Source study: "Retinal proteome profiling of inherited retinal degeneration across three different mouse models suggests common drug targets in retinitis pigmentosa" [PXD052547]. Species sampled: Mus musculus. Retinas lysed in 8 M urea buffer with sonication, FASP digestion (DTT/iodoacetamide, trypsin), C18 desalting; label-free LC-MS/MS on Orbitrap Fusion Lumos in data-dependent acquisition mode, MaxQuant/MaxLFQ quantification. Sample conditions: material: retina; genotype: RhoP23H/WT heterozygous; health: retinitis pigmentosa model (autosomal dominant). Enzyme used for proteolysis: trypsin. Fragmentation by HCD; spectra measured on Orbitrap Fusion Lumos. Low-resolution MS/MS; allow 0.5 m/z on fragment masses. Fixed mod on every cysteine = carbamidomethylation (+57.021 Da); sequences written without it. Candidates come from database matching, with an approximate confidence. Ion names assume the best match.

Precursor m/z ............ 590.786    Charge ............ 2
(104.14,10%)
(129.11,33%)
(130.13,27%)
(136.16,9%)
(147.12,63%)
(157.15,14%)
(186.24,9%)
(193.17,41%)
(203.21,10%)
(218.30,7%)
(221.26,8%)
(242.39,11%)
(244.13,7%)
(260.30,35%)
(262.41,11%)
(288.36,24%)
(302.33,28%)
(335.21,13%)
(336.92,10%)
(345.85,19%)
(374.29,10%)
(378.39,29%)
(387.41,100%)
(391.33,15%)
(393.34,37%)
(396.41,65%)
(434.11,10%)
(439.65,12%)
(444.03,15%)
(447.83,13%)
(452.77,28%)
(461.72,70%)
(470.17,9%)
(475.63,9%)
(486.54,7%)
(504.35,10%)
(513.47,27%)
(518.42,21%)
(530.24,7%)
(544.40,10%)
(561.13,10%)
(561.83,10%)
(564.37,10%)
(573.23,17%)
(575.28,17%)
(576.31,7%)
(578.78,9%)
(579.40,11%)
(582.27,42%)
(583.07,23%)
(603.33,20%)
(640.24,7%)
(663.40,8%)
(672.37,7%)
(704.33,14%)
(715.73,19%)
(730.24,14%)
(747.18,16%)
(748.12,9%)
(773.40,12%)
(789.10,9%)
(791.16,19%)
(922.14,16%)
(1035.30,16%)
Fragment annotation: y1+ (147.12), precursor-H2O++ (582.27), a2+ (193.17), y1-H2O+ (129.11), y4+ (518.42), y6+ (747.18), b3+ (335.21), b4+ (434.11), y6++ (374.29), b2-H2O+ (203.21), immonium Y (136.16), y6+ isotope (748.12), b2+ (221.26), b6+ (663.40), b5-H2O+ (530.24), y2+ (218.30)
Peptide candidates:
1. GYNVNDEK[Carbamyl]AK 80%